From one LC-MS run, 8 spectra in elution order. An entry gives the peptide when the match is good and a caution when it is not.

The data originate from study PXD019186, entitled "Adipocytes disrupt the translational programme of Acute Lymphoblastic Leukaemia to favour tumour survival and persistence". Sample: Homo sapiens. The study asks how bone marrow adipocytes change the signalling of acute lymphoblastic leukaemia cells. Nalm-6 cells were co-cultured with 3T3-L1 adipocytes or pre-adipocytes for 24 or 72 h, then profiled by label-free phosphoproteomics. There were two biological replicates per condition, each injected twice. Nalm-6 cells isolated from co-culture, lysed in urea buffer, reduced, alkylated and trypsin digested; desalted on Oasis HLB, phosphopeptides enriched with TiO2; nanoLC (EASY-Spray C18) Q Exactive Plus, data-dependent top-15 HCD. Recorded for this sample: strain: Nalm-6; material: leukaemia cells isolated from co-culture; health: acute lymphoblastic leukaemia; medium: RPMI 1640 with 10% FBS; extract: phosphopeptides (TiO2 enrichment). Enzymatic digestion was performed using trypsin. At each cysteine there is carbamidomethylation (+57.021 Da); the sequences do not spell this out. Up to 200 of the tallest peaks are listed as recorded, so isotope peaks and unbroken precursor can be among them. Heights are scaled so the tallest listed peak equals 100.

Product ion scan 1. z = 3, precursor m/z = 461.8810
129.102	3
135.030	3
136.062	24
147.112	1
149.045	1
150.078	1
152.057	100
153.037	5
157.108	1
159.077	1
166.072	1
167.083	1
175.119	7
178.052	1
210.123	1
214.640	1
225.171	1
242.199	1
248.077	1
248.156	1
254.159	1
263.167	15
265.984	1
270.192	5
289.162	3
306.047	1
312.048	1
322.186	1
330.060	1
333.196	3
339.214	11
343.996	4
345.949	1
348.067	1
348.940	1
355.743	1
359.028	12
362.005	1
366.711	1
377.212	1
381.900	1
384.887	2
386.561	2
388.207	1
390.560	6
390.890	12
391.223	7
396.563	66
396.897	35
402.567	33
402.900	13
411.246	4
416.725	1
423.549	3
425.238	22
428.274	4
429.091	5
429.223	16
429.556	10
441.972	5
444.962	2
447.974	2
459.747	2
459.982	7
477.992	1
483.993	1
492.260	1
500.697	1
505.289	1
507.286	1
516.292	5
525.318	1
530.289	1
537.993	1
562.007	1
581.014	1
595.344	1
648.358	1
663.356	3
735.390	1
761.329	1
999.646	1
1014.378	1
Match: RLS(ph)PSAS(ph)PPRR (confidence 90%) / RLS(ph)PS(ph)ASPPRR (confidence 5%)
The site of the modification is ambiguous.
Mods: phosphorylation on S3 and phosphorylation on S7
Precursor error: -0.7 ppm
Bond coverage: 4 of 10
From protein: Serine/arginine repetitive matrix protein 1 (SRRM1, Q8IYB3)
Protein positions: 387-397
Assigned peaks for the leading candidate:
425.238,y(8)-98^2+
429.223,p-98^3+
263.167,y(4)^2+
339.214,b(3)-98
429.556,p-98^3+ M+1
175.119,y(1)
270.192,b(2)
428.274,y(3)
411.246,y(3)-17
333.196,y(6)-98^2+
214.640,y(3)^2+
761.329,b(7)-98
157.108,y(1)-18
242.199,a(2)

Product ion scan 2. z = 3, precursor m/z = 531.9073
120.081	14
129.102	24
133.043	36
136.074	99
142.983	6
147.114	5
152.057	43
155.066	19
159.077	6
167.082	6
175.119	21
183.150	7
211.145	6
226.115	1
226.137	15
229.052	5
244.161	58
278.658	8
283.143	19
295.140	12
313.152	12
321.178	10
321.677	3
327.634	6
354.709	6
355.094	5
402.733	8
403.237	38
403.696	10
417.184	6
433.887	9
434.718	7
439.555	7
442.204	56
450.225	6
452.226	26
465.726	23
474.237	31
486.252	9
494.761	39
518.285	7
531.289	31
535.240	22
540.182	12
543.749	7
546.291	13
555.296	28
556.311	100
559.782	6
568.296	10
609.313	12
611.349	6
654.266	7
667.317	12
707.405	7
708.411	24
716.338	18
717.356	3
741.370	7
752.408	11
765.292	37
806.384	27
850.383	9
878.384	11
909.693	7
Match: RSS(ph)EPQLCPGSAPK (confidence 50%) / RS(ph)SEPQLCPGSAPK (confidence 40%)
The site of the modification is ambiguous.
From protein: SH2 domain-containing protein 3C (SH2D3C, Q8N5H7)
Protein positions: 445-458
Assigned peaks for the leading candidate:
556.311,y(6)
244.161,y(2)
442.204,b(4)-98
765.292,b(6)
133.043,imm(C(cam))
129.102,y(1)-18
716.338,y(7)
313.152,int PGSA
667.317,b(6)-98
540.182,b(4)
878.384,b(7)
850.383,a(7)
278.658,y(6)^2+
147.114,y(1)

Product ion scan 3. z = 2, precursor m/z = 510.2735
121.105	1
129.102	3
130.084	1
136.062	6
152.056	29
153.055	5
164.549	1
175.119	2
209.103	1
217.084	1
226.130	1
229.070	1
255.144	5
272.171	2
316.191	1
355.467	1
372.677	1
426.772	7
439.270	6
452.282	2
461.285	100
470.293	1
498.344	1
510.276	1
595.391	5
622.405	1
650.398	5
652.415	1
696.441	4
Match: S(ph)RTPLLPR (confidence 99%)
Mods: phosphorylation on S1
Precursor error: -0.0 ppm
Bond coverage: 6 of 7
From protein: Serine/arginine repetitive matrix protein 2 (SRRM2, Q9UQ35)
Protein positions: 2032-2039
Assigned peaks:
461.285,p-98^2+
426.772,y(7)^2+
650.398,b(6)-98
595.391,y(5)
255.144,y(2)-17
696.441,y(6)
272.171,y(2)
175.119,y(1)
226.130,b(2)-98
510.276,p^2+
498.344,y(4)

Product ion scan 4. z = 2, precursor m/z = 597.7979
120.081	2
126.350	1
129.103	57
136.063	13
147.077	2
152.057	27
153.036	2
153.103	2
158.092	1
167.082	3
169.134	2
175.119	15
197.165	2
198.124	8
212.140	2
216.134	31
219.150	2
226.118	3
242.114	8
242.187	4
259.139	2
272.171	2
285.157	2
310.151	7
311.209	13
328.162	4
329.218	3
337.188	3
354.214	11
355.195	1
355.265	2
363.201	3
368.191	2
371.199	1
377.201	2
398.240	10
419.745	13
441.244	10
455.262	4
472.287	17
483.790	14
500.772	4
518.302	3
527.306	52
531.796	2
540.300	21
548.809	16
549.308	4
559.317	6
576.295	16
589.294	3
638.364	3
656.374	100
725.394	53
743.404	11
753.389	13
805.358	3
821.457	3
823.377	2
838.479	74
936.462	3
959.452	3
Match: KSIKPS(ph)DSPR (confidence 70%) / KSIKPSDS(ph)PR (confidence 15%)
The site of the modification is ambiguous.
From protein: Zinc finger protein 592 (ZNF592, Q92610)
Protein positions: 341-350
Assigned peaks for the leading candidate:
216.134,b(2)
548.809,p-98^2+
175.119,y(1)
311.209,b(3)-18
441.244,y(8)-98^2+
198.124,b(2)-18
549.308,p-98^2+ M+1
589.294,p-17^2+
329.218,b(3)
272.171,y(2)
158.092,y(1)-17

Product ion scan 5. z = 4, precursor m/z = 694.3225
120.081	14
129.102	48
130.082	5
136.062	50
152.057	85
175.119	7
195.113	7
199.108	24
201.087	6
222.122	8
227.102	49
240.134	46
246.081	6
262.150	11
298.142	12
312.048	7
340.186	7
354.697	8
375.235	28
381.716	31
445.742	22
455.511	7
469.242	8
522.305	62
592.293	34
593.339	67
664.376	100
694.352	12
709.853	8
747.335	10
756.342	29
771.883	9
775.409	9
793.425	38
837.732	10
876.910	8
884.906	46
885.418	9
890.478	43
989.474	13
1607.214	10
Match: EKPELSEPSHLNGPS(ph)SDPEAAFLSR (confidence 30%) / EKPELS(ph)EPSHLNGPSSDPEAAFLSR (confidence 25%) / EKPELSEPSHLNGPSS(ph)DPEAAFLSR (confidence 20%) / EKPELSEPS(ph)HLNGPSSDPEAAFLSR (confidence 15%)
The site of the modification is ambiguous.
From protein: Serine/threonine-protein kinase WNK1 (WNK1, Q9H4A3)
Protein positions: 1997-2021
Assigned peaks for the leading candidate:
664.376,y(6)
593.339,y(5)
522.305,y(4)
227.102,int PE
240.134,b(2)-18
890.478,y(8)
793.425,y(7)
375.235,y(3)
199.108,int PE-28
445.742,y(8)^2+
120.081,imm(F)
298.142,int PEA
262.150,y(2)
775.409,y(7)-18
771.883,y(15)-98^2+
709.853,b(13)^2+
175.119,y(1)
340.186,int PEL
201.087,int EA

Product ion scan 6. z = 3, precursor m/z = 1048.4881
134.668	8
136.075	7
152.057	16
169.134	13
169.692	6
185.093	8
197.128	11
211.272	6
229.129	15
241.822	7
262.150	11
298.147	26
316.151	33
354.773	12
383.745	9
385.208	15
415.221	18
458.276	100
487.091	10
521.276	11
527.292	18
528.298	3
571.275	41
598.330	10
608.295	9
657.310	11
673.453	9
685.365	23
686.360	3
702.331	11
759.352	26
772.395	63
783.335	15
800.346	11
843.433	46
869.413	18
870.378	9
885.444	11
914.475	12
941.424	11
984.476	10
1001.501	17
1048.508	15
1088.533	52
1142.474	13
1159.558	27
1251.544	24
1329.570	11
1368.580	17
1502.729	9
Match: TSPVTASDPAGPSYAAATLQASSAASSAS(ph)PVSR (confidence 90%)
Mods: phosphorylation on S29
Precursor error: -1.0 ppm
Bond coverage: 8 of 32
From protein: DNA repair protein XRCC1 (XRCC1, P18887)
Protein positions: 198-230
Assigned peaks:
458.276,y(4)
772.395,y(8)-98
1088.533,y(12)-98
843.433,y(9)-98
571.275,int PVTASD
1159.558,y(13)-98
759.352,b(8)
685.365,y(7)-98
527.292,y(5)-98
1001.501,y(11)-98
1368.580,y(14)-17
783.335,y(7)
385.208,b(4)
169.134,int PV-28
914.475,y(10)-98
941.424,y(9)
262.150,y(2)
197.128,int PV
984.476,b(11)
598.330,y(6)-98
870.378,y(8)
185.093,int SP
136.075,imm(Y)
528.298,y(5)-98 M+1

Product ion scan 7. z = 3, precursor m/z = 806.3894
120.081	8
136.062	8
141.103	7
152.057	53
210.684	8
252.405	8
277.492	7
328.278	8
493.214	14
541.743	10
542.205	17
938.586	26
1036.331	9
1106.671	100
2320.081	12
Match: FGGEPHHS(ph)PGPMPAGAALLALGPR (confidence 60%)
Assigned peaks:
1106.671,y(12)
938.586,y(10)
542.205,b(10)^2+
493.214,b(10)-98^2+
541.743,b(11)-98^2+
120.081,imm(F)

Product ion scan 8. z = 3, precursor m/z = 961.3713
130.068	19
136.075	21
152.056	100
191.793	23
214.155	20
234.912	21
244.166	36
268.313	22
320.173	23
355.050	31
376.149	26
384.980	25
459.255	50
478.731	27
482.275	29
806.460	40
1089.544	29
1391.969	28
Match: DGDSYDPYDFS(ph)DTEEEMPQVHTPK (confidence 15%) / DGDS(ph)YDPYDFSDTEEEMPQVHTPK (confidence 15%) / DGDSYDPYDFSDT(ph)EEEMPQVHTPK (confidence 10%) / DGDSY(ph)DPYDFSDTEEEMPQVHTPK (confidence 10%)
The site of the modification is ambiguous.
Assigned peaks for the leading candidate:
806.460,y(7)
244.166,y(2)
482.275,y(4)
376.149,int YDP
136.075,imm(Y)